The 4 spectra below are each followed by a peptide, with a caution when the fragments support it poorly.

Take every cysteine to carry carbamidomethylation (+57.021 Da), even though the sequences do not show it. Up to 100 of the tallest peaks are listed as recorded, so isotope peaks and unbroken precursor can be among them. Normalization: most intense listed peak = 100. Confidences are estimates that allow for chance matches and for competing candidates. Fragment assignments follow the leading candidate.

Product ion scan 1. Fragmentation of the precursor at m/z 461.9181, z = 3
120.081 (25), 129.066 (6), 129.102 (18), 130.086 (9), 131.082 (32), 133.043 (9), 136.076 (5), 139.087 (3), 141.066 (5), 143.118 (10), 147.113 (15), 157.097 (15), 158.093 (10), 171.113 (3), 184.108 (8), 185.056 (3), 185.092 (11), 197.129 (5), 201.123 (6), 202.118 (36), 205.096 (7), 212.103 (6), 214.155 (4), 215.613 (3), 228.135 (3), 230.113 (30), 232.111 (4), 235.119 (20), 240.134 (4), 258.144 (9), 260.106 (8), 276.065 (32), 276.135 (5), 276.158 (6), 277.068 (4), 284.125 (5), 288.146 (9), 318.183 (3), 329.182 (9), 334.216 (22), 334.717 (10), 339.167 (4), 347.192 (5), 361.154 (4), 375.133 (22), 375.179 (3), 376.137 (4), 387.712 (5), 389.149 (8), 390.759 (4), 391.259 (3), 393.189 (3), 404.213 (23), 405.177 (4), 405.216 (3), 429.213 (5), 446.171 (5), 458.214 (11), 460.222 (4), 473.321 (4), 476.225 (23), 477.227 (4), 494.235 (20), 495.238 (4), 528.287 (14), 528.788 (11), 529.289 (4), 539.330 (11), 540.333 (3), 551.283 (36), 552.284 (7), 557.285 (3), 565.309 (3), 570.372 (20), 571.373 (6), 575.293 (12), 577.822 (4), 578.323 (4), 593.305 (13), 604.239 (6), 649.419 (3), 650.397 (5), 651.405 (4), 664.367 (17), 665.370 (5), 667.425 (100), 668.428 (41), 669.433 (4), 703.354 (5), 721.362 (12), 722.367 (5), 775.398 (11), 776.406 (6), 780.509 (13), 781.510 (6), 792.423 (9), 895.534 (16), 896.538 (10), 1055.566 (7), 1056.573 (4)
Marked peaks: y1 +K 147.113, y6(2+) 339.167, y9 +KLH 1055.566, y9(2+) 528.287, y10(2+) +V 577.822, b2 +QT 230.113, b3 +V 329.182, y1-H2O 129.102, y1-NH3 130.086, b2-H2O 212.103, a2 202.118, y9(2+) 13C 528.788, y9(2+) 13C2 529.289, y10(2+) 13C 578.323, y9 13C 1056.573
Likeliest peptide: QTVKLHQGVDMK [45%]; something unlisted [55%]

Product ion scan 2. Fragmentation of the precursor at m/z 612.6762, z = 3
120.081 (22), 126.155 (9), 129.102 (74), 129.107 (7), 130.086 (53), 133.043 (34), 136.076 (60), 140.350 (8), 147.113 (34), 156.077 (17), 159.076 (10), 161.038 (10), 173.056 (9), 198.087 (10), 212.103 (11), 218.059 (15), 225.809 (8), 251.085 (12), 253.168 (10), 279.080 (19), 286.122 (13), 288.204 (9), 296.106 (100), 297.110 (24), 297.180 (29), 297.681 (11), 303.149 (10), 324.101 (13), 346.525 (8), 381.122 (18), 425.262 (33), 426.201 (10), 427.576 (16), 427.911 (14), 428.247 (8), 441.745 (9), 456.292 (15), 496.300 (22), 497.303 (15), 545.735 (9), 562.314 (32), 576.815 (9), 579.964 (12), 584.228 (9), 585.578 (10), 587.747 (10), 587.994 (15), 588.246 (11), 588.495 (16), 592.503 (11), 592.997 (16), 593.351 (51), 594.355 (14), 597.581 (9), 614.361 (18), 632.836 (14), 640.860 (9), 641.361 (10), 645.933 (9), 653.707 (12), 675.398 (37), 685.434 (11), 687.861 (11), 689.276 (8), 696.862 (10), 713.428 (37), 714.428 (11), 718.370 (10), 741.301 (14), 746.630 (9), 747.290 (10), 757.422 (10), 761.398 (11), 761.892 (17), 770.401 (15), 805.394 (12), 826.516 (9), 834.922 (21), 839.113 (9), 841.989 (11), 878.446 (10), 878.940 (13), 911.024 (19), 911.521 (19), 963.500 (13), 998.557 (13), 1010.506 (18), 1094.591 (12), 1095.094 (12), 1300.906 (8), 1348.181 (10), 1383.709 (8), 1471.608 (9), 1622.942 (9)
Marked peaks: none
Likeliest peptide: not identified

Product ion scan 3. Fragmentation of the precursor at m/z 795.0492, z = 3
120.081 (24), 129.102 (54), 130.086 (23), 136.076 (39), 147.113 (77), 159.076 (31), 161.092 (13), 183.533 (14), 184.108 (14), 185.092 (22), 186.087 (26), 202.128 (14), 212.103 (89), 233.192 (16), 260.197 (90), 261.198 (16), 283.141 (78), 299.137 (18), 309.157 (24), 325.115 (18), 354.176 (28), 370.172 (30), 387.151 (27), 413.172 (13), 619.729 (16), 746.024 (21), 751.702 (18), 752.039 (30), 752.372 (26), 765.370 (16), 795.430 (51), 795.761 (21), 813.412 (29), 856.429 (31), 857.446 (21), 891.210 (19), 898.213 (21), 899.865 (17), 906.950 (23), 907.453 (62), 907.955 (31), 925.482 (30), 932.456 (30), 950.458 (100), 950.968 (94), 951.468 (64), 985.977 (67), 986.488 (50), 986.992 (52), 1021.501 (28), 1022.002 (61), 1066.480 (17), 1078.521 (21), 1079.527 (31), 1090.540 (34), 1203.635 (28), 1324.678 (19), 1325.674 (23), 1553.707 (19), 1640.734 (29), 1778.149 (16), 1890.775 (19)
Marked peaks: none
Likeliest peptide: unassigned

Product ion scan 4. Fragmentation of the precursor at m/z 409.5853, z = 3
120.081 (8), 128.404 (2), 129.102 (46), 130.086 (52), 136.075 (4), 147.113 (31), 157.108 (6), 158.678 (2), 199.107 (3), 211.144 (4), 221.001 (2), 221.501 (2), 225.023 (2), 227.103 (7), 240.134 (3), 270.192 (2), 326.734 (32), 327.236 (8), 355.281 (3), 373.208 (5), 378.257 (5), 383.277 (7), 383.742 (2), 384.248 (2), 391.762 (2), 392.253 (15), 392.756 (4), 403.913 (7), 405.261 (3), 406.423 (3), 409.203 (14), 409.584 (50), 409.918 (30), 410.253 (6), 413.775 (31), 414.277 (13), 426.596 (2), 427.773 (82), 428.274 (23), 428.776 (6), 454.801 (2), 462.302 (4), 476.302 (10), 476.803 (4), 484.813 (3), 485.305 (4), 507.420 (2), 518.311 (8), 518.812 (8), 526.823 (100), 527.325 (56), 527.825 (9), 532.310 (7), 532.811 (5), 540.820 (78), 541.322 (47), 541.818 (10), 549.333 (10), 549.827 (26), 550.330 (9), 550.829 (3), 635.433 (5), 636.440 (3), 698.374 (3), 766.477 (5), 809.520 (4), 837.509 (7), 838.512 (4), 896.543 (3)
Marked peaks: y1 +K 147.113, y3 +PE 373.208, b2 +RI 270.192, b3 +I 383.277, b5(2+) +IR 326.734, b6(2+) +M 392.253, b7(2+) +A 427.773, b8(2+) +P 476.302, b9(2+) +E 540.820, y1-H2O 129.102, y1-NH3 130.086, y9-H2O(2+) 526.823, b5-NH3 635.433, b6-NH3 766.477, b6-NH3(2+) 383.742, b7-NH3 837.509, b9-NH3(2+) 532.310, a3 355.281, p-NH3(3+) 403.913, p(3+) 409.584, int PE-CO 199.107, int PE 227.103, b5(2+) 13C 327.236, b6-NH3(2+) 13C 384.248, b6(2+) 13C 392.756, p(3+) 13C 409.918, p(3+) 13C2 410.253, b7(2+) 13C 428.274, b7(2+) 13C2 428.776, b8(2+) 13C 476.803, y9-H2O(2+) 13C 527.325, y9-H2O(2+) 13C2 527.825, b9-NH3(2+) 13C 532.811, b9(2+) 13C 541.322, b5-NH3 13C 636.440, b7-NH3 13C 838.512
Likeliest peptide: RIIIRMAPEK [90%]
Backbone bonds with an ion: 7 of 9; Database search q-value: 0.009; Protein: Zinc finger protein 354A-like isoform X5 (LOC113505463, A0A7E5WT49); Species: Trichoplusia ni

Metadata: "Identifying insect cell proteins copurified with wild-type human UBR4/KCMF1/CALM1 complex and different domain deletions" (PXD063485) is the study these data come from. The analysed material came from Trichoplusia ni. enzyme=trypsin. Fragmentation by HCD; spectra measured on Orbitrap Exploris 480.